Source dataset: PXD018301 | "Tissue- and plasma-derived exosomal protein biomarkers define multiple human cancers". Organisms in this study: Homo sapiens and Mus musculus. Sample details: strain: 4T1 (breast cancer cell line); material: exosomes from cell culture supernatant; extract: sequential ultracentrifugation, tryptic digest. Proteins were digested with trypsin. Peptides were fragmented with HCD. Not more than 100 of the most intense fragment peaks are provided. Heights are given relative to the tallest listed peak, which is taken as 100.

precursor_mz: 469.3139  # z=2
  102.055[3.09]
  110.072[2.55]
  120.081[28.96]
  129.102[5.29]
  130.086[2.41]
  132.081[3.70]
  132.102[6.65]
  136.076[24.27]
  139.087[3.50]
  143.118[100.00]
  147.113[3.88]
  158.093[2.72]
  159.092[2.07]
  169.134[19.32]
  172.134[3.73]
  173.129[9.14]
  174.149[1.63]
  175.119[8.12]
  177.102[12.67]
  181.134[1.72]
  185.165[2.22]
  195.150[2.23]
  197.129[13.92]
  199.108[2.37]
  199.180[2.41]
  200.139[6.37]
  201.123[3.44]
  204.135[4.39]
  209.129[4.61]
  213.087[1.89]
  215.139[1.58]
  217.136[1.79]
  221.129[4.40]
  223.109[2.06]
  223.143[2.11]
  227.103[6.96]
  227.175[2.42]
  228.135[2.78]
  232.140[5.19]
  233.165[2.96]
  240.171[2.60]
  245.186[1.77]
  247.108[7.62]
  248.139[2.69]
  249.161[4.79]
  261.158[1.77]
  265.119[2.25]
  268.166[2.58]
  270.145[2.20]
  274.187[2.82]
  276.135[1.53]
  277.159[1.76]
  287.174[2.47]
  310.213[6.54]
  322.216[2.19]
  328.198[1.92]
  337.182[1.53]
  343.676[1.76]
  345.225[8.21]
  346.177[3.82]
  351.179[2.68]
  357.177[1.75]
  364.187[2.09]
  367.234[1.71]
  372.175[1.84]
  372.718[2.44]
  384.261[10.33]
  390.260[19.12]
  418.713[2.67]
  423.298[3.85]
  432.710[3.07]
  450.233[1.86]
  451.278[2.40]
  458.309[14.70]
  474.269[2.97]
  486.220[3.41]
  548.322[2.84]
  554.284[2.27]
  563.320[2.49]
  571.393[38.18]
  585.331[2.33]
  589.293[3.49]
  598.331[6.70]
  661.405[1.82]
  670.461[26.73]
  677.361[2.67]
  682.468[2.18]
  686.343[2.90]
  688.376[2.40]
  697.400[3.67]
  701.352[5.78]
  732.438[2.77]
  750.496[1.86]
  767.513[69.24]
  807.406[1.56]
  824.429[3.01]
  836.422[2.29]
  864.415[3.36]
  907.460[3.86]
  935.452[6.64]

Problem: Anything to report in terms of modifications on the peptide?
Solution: Yes, the peptide has carbamidomethylation on the N-terminus.

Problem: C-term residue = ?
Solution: Arginine (R).

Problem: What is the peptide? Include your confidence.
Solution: [+57.0215]-LPVLLLGR - very likely

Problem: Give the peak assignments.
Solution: a(1) = 143.118 | y(7) = 767.513 | y(5) = 571.393 | y(6) = 670.461 | internal PV-CO = 169.134 | y(4) = 458.309 | internal PV = 197.129 | y(7) 2+ = 384.261 | y(3) = 345.225 | y(1) = 175.119 | internal PVL = 310.213 | y(2) = 232.140 | internal PVLL = 423.298 | y(1)-NH3 = 158.093 | a(2) = 240.171 | b(2) = 268.166 | internal LL = 227.175 | internal LL-CO = 199.180 | y(3)-NH3 = 328.198 | b(3) = 367.234

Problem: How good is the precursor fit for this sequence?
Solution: m/z calculated: 469.3133. Resulting error: +1.3 ppm.

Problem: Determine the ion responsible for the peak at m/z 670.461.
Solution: m/z 670.461 is labelled y(6), which refers to the last 6 residues (VLLLGR), charge 1+.

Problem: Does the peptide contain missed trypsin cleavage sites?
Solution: Missed cleavages: none.

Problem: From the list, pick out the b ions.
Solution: b2 and b3.